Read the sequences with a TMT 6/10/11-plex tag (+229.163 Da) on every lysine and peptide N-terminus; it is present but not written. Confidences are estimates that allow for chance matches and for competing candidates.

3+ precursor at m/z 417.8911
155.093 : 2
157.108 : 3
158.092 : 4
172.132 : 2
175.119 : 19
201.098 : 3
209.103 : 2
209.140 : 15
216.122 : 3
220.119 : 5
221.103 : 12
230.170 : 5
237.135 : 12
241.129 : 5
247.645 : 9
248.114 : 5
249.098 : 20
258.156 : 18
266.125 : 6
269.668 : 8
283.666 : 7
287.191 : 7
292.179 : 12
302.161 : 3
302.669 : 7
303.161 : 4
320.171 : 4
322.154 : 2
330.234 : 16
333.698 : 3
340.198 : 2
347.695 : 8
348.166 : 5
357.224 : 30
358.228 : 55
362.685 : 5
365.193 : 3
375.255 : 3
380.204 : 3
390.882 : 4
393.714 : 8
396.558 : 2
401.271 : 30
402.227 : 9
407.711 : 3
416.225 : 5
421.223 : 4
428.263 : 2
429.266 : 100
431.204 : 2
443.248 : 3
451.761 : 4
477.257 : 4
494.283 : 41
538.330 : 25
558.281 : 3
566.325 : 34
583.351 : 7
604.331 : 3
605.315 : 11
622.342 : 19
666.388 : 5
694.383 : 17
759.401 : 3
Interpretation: GAAHQHVM(ox)R
Chance of being right: 99%
Modifications: oxidation on M8
Chemical formula: C49[13C]4H87N18[15N]O14S
Matched intensity: 73%
Protein: GH07301p (CT9987, Q9W0J9)
Location: 220-228
Organism: Drosophila melanogaster
Neutral mass: 1250.651 Da
Assigned peaks: 175.12 (y1 +R) | 322.15 (y2 +M(ox)) | 421.22 (y3 +V) | 558.28 (y4 +H) | 287.19 (b1 +G) | 358.23 (b2 +A) | 429.27 (b3 +A) | 566.33 (b4 +H) | 283.67 (b4++) | 694.38 (b5 +Q) | 347.70 (b5++) | 416.23 (b6++ +H) | 157.11 (y1-H2O) | 158.09 (y1-NH3) | 258.16 (y2-CH4SO) | 357.22 (y3-CH4SO) | 494.28 (y4-CH4SO) | 622.34 (y5-CH4SO) | 759.40 (y6-CH4SO) | 407.71 (b6-NH3++) | 330.23 (a2) | 401.27 (a3) | 538.33 (a4) | 666.39 (a5) | 396.56 (prec-CH4SO+++) | 209.10 (internal-AH) | 209.14 (internal-HV-CO) | 237.14 (internal-HV) | 266.13 (internal-HQ) | 365.19 (internal-QHV) | 230.17 (tag ion)

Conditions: The biological material was derived from Drosophila melanogaster. Cleavage enzyme: trypsin. Recorded with HCD fragmentation (instrument: Orbitrap Fusion).